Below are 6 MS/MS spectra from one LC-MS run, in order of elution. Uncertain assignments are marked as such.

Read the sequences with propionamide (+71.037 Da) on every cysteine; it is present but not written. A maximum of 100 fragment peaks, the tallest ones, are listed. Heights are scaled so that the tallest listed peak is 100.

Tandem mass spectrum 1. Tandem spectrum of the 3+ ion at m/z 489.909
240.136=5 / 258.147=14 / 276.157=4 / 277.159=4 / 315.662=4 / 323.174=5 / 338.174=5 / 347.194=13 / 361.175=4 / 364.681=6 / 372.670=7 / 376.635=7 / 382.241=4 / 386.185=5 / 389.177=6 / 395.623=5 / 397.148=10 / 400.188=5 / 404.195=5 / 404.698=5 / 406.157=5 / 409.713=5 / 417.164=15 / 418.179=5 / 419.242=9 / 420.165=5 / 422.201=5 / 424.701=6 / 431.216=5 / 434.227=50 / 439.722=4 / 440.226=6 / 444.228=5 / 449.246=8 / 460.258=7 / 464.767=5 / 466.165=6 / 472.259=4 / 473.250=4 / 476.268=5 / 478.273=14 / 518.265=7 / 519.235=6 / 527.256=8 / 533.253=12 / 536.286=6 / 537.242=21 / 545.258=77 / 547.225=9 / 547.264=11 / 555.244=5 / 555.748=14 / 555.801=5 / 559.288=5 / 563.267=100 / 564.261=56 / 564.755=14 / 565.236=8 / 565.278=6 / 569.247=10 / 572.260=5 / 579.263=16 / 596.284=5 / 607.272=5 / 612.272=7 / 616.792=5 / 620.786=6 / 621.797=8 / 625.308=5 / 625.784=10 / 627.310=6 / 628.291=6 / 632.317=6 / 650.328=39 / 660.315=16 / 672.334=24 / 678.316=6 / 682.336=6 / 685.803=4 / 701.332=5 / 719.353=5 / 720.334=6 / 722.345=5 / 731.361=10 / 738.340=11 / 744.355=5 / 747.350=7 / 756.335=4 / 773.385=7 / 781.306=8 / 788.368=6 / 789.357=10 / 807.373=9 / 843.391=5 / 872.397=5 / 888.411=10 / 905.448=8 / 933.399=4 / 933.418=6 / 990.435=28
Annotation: 258.147 is y2-H2O | 276.157 is y2 | 347.194 is y3 | 397.148 is HGSD internal | 417.164 is ESAE internal | 434.227 is y4 | 444.228 is b9-H2O++ | 460.258 is b4-H2O | 478.273 is b4 | 518.265 is b5-NH3 | 545.258 is y5-H2O | 555.244 is y11-H2O++ | 555.748 is y11-NH3++ | 563.267 is y5 | 564.261 is y11++ | 612.272 is y12-NH3++ | 620.786 is y12++ | 719.353 is b7-H2O | 720.334 is b7-NH3 | 731.361 is y7 | 788.368 is b8-H2O | 789.357 is b8-NH3 | 888.411 is b9-NH3 | 905.448 is b9 | 933.418 is y9 | 990.435 is y10
Putative peptide: NIIHGSDS[-18.0106]VESAEK
Reliability: 50%
Alternative assignments: NIIHGS[-18.0106]DSVESAEK 20%; NIIHGSD[-18.0106]SVESAEK 15%

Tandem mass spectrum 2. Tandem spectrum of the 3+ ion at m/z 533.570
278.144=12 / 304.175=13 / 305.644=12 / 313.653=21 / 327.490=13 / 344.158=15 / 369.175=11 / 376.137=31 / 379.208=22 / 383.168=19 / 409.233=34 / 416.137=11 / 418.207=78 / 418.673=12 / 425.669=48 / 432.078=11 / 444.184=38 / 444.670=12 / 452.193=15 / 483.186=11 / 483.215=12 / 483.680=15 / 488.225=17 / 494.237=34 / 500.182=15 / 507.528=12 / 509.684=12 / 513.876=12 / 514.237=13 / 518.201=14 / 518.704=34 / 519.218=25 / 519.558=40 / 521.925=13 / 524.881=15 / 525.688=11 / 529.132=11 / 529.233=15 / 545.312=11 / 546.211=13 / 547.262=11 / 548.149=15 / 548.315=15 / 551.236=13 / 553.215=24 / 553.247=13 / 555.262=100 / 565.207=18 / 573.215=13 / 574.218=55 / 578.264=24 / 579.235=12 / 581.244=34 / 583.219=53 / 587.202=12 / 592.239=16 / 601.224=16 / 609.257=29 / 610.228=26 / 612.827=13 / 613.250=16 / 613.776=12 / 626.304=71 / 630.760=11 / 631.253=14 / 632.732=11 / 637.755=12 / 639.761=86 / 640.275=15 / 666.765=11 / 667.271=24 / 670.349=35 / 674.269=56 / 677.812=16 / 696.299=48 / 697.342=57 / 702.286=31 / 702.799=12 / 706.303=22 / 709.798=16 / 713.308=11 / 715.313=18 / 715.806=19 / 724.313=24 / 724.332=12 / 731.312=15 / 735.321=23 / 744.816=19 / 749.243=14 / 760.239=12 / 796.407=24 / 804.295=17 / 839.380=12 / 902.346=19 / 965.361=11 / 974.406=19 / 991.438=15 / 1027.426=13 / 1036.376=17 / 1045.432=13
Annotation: 304.175 is b3-H2O | 313.653 is y5++ | 418.207 is y3 | 509.684 is y9-NH3++ | 518.201 is y9++ | 555.262 is y4 | 626.304 is y5 | 697.342 is y6 | 731.312 is y13++ | 796.407 is y7 | 902.346 is b8
Putative peptide: HALLEADVAAHQDR plus an iron(III) ion in place of three protons (+52.911 Da), site not determined
Reliability: 90%

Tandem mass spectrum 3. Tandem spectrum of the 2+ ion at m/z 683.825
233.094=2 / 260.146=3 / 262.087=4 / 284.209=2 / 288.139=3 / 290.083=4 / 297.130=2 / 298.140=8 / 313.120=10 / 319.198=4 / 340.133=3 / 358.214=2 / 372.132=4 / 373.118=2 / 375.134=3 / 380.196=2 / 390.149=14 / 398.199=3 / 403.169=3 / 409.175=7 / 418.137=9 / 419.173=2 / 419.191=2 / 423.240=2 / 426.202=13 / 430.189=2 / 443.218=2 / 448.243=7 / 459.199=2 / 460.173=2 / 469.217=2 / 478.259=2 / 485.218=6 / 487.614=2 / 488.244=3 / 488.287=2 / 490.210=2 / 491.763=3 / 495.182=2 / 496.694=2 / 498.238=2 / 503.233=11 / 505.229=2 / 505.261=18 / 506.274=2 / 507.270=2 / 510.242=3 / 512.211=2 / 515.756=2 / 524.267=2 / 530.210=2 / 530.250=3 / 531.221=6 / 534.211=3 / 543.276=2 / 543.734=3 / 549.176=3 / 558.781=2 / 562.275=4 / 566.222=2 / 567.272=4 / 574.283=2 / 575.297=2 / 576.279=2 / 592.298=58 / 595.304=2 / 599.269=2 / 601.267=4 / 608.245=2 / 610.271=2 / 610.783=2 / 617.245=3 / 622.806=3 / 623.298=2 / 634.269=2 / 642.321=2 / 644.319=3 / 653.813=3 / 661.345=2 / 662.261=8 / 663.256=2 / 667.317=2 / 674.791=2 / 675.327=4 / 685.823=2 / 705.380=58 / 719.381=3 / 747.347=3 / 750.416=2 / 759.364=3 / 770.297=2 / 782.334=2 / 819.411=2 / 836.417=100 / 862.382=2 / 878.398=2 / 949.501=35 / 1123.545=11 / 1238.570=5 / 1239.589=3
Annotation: 288.139 is y6-NH3++ | 319.198 is y3 | 358.214 is IML internal | 418.137 is b4 | 448.243 is y4 | 488.244 is y5-NH3 | 505.261 is y5 | 531.221 is b5 | 562.275 is y10++ | 574.283 is y6-H2O | 592.298 is y6 | 610.783 is y11-H2O++ | 634.269 is a6 | 662.261 is b6 | 705.380 is y7 | 836.417 is y8 | 862.382 is b8 | 949.501 is y9 | 1123.545 is y10 | 1238.570 is y11
Putative peptide: GADCIMLSGETAK
Reliability: 99%
Modifications: only the fixed ones; Formula: C55H95N15O21S2

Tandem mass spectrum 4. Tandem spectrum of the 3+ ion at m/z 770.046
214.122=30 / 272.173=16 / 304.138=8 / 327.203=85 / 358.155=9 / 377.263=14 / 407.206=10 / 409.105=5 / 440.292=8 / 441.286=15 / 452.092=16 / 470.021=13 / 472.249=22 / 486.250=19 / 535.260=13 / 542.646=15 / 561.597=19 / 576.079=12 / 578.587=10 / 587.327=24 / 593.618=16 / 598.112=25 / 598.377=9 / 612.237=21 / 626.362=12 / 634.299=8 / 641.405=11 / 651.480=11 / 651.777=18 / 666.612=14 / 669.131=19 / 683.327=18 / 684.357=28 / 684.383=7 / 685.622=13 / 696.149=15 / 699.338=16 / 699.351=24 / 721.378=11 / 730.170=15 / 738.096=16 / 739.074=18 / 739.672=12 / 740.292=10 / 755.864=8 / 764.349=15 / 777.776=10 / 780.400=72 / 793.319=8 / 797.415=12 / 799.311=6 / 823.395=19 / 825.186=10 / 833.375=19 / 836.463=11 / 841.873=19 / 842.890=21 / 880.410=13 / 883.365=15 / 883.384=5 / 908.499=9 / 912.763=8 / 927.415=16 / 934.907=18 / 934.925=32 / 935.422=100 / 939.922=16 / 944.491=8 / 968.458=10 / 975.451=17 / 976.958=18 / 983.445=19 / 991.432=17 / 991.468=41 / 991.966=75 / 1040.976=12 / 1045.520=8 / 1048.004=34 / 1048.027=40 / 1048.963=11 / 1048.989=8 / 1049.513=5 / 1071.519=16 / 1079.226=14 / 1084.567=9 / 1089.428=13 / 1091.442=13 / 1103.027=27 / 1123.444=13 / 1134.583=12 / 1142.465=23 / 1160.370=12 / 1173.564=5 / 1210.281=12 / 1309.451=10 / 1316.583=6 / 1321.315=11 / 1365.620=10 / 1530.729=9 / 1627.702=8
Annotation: 214.122 is b2 | 327.203 is b3 | 440.292 is b4 | 626.362 is b5 | 634.299 is PDVNHA internal | 683.327 is b12++ | 755.864 is b13-H2O++ | 780.400 is y7 | 797.415 is b7 | 833.375 is y15-NH3++ | 841.873 is y15++ | 934.925 is y16++ | 968.458 is b17-H2O++ | 991.468 is y17++ | 991.966 is y17++ M+1 | 1048.004 is y18++ | 1049.513 is b9 | 1071.519 is y9
Putative peptide: NVIIWGNHS[+27.9949]STQYPDVNHAK
Reliability: 30%
Alternative assignments: NVIIWGNHSS[+27.9949]TQYPDVNHAK 5%; none of these 65%

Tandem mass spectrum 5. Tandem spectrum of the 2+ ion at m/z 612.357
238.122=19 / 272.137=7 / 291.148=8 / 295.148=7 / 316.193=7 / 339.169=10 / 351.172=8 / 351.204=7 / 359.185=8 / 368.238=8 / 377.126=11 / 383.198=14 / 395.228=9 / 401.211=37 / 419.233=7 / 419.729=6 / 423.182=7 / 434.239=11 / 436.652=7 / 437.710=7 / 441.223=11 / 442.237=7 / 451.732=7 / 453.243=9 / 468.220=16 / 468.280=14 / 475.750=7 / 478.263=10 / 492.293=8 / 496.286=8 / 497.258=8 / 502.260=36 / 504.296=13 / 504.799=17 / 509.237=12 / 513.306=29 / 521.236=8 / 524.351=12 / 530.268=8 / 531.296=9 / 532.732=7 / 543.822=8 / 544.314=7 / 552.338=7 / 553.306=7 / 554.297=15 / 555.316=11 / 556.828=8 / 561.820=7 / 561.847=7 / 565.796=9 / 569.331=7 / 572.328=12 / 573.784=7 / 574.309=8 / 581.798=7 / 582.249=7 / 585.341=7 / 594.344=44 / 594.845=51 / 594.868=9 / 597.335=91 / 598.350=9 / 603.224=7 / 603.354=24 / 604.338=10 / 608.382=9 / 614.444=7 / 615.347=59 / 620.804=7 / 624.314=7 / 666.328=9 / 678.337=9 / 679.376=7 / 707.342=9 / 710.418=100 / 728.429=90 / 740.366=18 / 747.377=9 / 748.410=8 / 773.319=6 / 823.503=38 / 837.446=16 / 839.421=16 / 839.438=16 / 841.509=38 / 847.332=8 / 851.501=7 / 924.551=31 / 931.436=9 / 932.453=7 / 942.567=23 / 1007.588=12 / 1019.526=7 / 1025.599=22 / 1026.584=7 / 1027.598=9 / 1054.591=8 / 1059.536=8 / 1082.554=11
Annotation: 383.198 is b4 | 395.228 is PT[-18.0106]TI internal | 401.211 is y3 | 468.280 is a5 | 478.263 is b5-H2O | 496.286 is b5 | 502.260 is y4 | 504.296 is y9-H2O++ | 504.799 is y9-NH3++ | 513.306 is y9++ | 553.306 is y10-NH3++ | 561.820 is y10++ | 597.335 is y5-H2O | 603.354 is p-H2O++ | 615.347 is y5 | 710.418 is y6-H2O | 728.429 is y6 | 823.503 is b8 | 841.509 is y7 | 924.551 is y8-H2O | 942.567 is y8 | 1007.588 is y9-H2O | 1025.599 is y9
Putative peptide: TPT[-18.0106]TILLTPER
Reliability: 50%
Alternative assignments: TPTT[-18.0106]ILLTPER 40%

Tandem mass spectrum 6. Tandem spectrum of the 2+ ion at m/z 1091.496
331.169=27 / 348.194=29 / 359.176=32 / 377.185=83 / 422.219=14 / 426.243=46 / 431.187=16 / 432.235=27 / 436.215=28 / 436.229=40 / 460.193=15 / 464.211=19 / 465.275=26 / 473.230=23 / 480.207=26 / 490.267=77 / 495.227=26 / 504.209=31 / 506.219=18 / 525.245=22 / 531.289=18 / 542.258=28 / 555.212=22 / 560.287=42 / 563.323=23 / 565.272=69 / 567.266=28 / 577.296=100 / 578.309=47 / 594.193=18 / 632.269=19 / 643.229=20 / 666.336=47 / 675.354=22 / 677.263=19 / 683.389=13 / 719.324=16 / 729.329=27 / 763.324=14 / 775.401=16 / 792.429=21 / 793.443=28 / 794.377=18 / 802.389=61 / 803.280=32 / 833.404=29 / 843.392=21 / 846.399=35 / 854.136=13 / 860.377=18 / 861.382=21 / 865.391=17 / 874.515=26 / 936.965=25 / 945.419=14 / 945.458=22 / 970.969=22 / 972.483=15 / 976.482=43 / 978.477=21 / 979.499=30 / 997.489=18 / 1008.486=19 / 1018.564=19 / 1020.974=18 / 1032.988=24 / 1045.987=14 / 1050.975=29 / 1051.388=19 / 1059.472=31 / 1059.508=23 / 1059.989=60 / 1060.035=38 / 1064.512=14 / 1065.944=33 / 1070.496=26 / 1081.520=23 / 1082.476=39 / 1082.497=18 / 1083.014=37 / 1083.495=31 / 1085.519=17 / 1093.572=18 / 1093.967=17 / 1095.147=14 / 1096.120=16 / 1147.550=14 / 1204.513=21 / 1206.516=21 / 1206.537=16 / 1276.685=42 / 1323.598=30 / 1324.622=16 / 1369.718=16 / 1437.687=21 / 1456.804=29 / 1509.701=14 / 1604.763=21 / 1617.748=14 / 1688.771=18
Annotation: 436.229 is y3 | 504.209 is b4 | 565.272 is y4 | 632.269 is b5 | 719.324 is b12-NH3++ | 860.377 is b7 | 865.391 is y6 | 978.477 is y7 | 1082.497 is p-H2O++ | 1204.513 is b10
Putative peptide: M[+15.9949]QDLQEVTQDLHYENFR
Reliability: 50%
Alternative assignments: none of these 50%

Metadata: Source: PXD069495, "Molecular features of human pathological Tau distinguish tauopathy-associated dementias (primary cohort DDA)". Source organism: Homo sapiens. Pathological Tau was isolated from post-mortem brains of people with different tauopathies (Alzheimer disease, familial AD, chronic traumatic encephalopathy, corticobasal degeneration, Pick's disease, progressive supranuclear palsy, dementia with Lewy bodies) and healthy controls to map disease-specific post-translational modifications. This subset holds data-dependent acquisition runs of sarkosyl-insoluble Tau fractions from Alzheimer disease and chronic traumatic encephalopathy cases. Experimental condition: material: cerebral cortex; clinical group: chronic traumatic encephalopathy; extract: sarkosyl-insoluble fraction. Enzymatic digestion was performed using trypsin. The instrument used was timsTOF Pro.